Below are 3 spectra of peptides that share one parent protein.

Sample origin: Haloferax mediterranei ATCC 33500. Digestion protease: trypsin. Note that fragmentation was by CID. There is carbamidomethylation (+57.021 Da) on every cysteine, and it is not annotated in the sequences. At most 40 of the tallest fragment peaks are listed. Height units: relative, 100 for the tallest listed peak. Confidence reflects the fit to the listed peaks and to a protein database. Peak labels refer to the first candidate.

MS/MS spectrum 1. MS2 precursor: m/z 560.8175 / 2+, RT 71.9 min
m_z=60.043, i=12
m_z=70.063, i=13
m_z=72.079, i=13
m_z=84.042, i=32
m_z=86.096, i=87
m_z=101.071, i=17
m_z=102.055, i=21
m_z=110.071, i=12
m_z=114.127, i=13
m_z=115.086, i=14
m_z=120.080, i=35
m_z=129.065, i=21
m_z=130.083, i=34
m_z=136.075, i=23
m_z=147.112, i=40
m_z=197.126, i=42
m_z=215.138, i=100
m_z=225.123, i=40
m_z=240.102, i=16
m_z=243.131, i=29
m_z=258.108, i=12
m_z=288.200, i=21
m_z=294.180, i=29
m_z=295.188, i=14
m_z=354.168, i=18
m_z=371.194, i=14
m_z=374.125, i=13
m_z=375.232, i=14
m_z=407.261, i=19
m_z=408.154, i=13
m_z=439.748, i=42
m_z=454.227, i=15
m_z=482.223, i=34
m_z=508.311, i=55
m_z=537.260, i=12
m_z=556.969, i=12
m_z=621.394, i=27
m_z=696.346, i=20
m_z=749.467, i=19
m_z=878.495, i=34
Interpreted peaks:
- y1, 147.11
- y2, 294.18
- y3, 407.26
- y4, 508.31
- y5, 621.39
- y6, 749.47
- y6²⁺, 375.23
- y7, 878.50
- y7²⁺, 439.75
- b2, 243.13
- b2-H2O, 225.12
- b3-H2O, 354.17
- b4-H2O, 482.22
- b6-H2O, 696.35
- a1, 102.06
- a2, 215.14
- internal EQ, 258.11
- internal IEQ, 371.19
- imm L/I, 86.10
- imm Q, 101.07
- imm F, 120.08
Best hit: EIEQLTLFK - confident, 99%

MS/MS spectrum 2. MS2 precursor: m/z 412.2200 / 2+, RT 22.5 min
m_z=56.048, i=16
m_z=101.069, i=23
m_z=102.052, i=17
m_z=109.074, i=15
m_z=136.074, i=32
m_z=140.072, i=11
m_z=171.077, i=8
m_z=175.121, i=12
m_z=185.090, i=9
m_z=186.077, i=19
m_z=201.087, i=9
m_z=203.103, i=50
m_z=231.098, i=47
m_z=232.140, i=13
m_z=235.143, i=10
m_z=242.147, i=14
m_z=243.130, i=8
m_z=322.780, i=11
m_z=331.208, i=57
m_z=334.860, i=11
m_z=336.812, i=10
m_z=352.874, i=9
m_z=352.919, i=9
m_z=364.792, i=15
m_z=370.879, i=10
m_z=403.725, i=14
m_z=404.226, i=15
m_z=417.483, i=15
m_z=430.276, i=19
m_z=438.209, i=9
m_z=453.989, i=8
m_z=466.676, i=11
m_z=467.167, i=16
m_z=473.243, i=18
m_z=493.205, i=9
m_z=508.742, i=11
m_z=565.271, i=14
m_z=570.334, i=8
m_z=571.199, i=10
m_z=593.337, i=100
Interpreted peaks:
- y1, 175.12
- y2, 232.14
- y3, 331.21
- y4, 430.28
- y5, 593.34
- b2, 231.10
- a2, 203.10
- imm Y, 136.07
Best hit: TEYVVGR - confident, 99%

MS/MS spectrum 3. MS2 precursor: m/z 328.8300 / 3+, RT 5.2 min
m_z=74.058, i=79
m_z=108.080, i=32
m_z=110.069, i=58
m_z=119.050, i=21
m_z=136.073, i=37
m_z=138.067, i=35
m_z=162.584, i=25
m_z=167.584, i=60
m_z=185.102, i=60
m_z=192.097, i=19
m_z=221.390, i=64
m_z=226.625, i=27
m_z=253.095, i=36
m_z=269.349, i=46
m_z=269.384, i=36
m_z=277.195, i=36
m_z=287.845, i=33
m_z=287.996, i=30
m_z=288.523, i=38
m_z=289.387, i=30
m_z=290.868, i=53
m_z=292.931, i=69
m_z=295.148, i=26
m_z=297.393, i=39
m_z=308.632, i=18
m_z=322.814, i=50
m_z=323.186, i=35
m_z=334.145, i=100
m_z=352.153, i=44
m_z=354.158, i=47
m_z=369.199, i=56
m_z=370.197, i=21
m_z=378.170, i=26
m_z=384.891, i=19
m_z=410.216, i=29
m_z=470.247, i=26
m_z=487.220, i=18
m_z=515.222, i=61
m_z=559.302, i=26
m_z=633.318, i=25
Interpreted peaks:
- y3, 369.20
- y3²⁺, 185.10
- y4, 470.25
- y5, 633.32
- b2, 253.10
- b4, 515.22
- y2-NH3, 295.15
- y4-H2O²⁺, 226.63
- b3-H2O, 334.15
- imm H, 110.07
Best hit: HDVYTGHR - fairly confident, 90%

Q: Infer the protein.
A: Dihydrolipoamide dehydrogenase (pdhD, I3RBH1).

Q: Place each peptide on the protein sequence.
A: EIEQLTLFK (102-110), HDVYTGHR (222-229), TEYVVGR (365-371).

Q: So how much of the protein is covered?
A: Residue count: 24 covered of 453 total (5%).